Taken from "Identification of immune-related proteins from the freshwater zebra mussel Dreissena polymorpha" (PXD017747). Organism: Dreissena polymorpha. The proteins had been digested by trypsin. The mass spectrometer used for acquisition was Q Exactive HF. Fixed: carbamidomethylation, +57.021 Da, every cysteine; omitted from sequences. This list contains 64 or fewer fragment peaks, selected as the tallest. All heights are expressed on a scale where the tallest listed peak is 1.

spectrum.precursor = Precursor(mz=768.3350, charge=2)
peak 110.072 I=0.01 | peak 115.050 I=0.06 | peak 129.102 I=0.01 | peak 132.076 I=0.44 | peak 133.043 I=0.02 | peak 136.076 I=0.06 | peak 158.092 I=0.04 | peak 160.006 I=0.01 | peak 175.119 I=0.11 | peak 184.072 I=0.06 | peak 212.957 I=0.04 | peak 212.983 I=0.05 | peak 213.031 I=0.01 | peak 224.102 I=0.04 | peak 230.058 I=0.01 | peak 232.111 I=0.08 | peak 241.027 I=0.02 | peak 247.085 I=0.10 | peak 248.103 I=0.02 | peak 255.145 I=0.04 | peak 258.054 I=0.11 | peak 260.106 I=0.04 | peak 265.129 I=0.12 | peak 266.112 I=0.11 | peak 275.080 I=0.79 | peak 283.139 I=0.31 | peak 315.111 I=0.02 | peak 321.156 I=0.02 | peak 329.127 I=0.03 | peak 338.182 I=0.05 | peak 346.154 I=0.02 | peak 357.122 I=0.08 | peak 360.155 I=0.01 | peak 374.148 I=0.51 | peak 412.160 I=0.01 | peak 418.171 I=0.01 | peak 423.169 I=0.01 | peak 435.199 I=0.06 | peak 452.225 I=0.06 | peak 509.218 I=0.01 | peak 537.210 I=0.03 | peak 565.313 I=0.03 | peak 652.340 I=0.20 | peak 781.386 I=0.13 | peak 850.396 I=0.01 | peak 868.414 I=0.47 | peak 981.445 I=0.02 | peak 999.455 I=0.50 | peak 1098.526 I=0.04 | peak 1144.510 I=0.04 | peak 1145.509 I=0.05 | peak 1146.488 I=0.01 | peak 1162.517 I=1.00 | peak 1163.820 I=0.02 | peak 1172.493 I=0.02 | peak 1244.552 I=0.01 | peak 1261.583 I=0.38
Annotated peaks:
y1 +R	175.119
y2 +Y	338.182
y3 +N	452.225
y4 +L	565.313
y5 +S	652.340
y6 +E	781.386
y7 +S	868.414
y8 +M	999.455
y9 +Y	1162.517
y10 +V	1261.583
b2 +NC	275.080
b3 +V	374.148
b4 +Y	537.210
y1-NH3	158.092
y2-NH3	321.156
y3-NH3	435.199
y7-H2O	850.396
y8-H2O	981.445
y9-H2O	1144.510
y10-NH3	1244.552
b2-NH3	258.054
b3-NH3	357.122
a2	247.085
a3	346.154
a4	509.218
internal CV-CO	232.111
internal CV	260.106
internal CVY	423.169
C(cam) immonium	133.043
Y immonium	136.076
y9-H2O 13C	1145.509
Candidate: NCVYMSESLNYR, secure, 99%
Mods: only the fixed ones; Chemical formula: C64H98N18O22S2; Calculated monoisotopic mass: 1534.6544 Da; Precursor neutral mass: 1534.655 Da